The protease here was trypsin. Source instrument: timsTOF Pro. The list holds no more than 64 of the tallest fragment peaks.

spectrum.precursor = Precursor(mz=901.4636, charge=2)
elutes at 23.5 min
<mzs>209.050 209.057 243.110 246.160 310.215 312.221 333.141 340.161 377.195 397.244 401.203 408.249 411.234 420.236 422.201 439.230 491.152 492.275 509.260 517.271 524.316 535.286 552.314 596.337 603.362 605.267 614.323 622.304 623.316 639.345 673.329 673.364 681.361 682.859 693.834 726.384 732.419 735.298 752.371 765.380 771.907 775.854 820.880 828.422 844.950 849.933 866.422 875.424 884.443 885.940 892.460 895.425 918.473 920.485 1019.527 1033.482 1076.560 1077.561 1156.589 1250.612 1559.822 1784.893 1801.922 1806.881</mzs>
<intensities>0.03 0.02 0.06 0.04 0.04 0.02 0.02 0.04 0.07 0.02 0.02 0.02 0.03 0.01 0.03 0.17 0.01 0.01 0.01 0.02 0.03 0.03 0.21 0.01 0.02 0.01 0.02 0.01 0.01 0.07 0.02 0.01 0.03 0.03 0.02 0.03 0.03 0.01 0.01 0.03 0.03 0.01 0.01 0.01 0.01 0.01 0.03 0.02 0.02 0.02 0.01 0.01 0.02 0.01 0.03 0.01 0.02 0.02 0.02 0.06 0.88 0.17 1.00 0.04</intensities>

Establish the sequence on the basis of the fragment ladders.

Converting the precursor at m/z 901.4636 (2+) to neutral mass gives 1800.913 Da.

y series, read from the C-terminus, starting from water plus a proton (19.018):
y2 246.160: +227.142 = possibly A + R, or L/I + N, or Q + V (order not shown)
y3 377.195: +131.035 = M
y5 603.362: +226.167 = possibly L/I + L/I
y6 732.419: +129.057 = E
y8 1019.527: +287.108 = possibly T + W (order not shown)
y9 1076.560: +57.033 = G
y11 1250.612: +174.052 = possibly S + S
y? 1559.822: +309.210 = an unassigned stretch
Spacing between the final y ion and MH+: 242.10 = possibly N + Q (order not shown)

Beginning at a proton (1.007), read the b ions from the N-terminus:
b2 243.110: +242.103 = possibly N + Q (order not shown)
b3 340.161: +97.051 = P
b4 439.230: +99.069 = V
b5 552.314: +113.084 = L/I
b6 639.345: +87.031 = S
b7 726.384: +87.039 = S
b9 884.443: +158.059 = possibly A + S, or G + T (order not shown)

Given the precursor mass, the b ion at 884.443 and the y ion at 1019.527 break bonds that are 101.04 apart: T
Given the precursor mass, the b ion at 884.443 and the y ion at 732.419 break bonds that are 186.07 apart: W

That gives [gap 242.103]PVLSSGTWE[gap 226.167]M[gap 227.142]; these steps do not settle the rest. I and L are not distinguished.

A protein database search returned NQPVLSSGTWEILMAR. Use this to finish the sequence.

The gap of 242.103 is NQ, calculated 242.102.
The gap of 226.167 is IL, calculated 226.168.
The gap of 227.142 is AR, calculated 227.138.
Total: 1800.919 Da calculated, 1800.913 Da from the precursor.

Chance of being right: 99%
Fragment matches: 246.160 is y2+, 377.195 is y3+, 603.362 is y5+, 732.419 is y6+, 918.473 is y7+, 1019.527 is y8+, 1076.560 is y9+, 1250.612 is y11+, 1559.822 is y14+, 243.110 is b2+, 340.161 is b3+, 439.230 is b4+, 552.314 is b5+, 639.345 is b6+, 726.384 is b7+, 884.443 is b9+, 771.907 is y14-NH3++, 422.201 is b4-NH3+, 535.286 is b5-NH3+, 765.380 is b8-H2O+, 866.422 is b9-H2O+, 411.234 is a4+, 524.316 is a5+, 892.460 is parent-H2O++, 1801.922 is parent+, 310.215 is internal-PVL, 333.141 is internal-SSGT, 397.244 is internal-PVLS, 1077.561 is y9+ M+1